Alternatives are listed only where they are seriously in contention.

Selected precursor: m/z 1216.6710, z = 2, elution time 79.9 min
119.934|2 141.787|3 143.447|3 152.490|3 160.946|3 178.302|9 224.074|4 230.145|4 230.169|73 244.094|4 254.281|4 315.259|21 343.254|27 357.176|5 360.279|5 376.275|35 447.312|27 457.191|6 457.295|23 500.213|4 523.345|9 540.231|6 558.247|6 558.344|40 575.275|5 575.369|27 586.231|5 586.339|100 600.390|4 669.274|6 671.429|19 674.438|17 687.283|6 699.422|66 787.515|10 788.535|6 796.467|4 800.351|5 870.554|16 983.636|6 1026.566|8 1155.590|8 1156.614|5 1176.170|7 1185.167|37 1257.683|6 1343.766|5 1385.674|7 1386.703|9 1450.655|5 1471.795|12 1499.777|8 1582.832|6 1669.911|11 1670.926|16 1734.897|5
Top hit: [TMT6plex]-INELPTEETEIM[Oxidation]IVQAK[TMT6plex], probability 99%
Mods: a TMT 6/10/11-plex tag on the N-terminus, oxidation on M12 and a TMT 6/10/11-plex tag on K17 | Monoisotopic mass: 2431.3286 Da | Mass error: -0.5 ppm | Share of listed intensity explained: 73% | Bond coverage: 11 of 16 | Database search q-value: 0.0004 | Residues whose order the peaks leave open: T6-E7, E8-M12
Annotated peaks: 230.169 -> tag ion, 244.094 -> internal NE, 315.259 -> a1, 343.254 -> b1, 357.176 -> internal NEL, 376.275 -> y1, 447.312 -> y2, 457.191 -> internal PTEE, 457.295 -> b2, 558.344 -> a3, 575.369 -> y3, 586.339 -> b3, 671.429 -> a4, 674.438 -> y4, 687.283 -> internal PTEETE, 699.422 -> b4, 787.515 -> y5, 796.467 -> b5, 870.554 -> y6-64, 983.636 -> y7-64, 1026.566 -> b7, 1669.911 -> y13-64, 1670.926 -> y13-64 isotope

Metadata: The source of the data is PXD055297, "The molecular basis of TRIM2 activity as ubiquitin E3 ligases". The study covers Homo sapiens and Mus musculus. Proteolysis was carried out with trypsin. How were the ions fragmented? By HCD.